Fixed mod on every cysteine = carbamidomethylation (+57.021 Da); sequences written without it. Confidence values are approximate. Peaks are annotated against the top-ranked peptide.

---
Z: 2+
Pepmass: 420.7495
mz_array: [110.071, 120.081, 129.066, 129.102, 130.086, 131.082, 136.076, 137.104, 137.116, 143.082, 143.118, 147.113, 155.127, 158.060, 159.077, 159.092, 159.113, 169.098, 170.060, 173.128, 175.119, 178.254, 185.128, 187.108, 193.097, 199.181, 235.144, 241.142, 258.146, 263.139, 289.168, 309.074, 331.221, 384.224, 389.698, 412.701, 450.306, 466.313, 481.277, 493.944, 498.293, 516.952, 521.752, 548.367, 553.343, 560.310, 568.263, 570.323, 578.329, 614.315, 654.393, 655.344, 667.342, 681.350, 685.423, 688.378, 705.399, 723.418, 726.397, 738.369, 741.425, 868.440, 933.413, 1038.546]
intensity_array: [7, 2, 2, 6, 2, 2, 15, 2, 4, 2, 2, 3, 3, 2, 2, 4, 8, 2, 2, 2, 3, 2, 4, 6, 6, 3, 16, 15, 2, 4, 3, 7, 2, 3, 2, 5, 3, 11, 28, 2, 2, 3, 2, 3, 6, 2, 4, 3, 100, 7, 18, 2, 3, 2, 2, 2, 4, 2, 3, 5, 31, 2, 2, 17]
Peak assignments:
m/z 137.116: y1-H2O
m/z 155.127: y1
m/z 159.113: a2
m/z 169.098: b2-H2O
m/z 187.108: b2
m/z 466.313: y4
m/z 553.343: y5
m/z 654.393: y6
m/z 723.418: y7-H2O
m/z 741.425: y7
Best match: VSTSPLTK[+8.0142]
Posterior probability: 99%
Share of listed intensity explained: 21% | Backbone bonds with an ion: 5 of 7 | Organism: Homo sapiens | Neutral mass: 839.484 Da | Residues the ladder does not order: P5-T7

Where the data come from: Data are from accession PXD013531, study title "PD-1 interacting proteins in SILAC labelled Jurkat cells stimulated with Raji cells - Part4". Sample from Homo sapiens. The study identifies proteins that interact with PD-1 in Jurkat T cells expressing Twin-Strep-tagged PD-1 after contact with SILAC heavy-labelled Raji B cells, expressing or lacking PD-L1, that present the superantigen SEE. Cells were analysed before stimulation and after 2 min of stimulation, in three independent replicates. Sample conditions: strain: Jurkat T cells with heavy-labelled Raji B cells; material: PD-1-OST affinity-purified complexes from cell lysate; extract: Strep-Tactin affinity purification. Digestion protease: trypsin. MS/MS acquired on Orbitrap Fusion Lumos. The software merged each recognised isotope cluster into one peak at charge 1.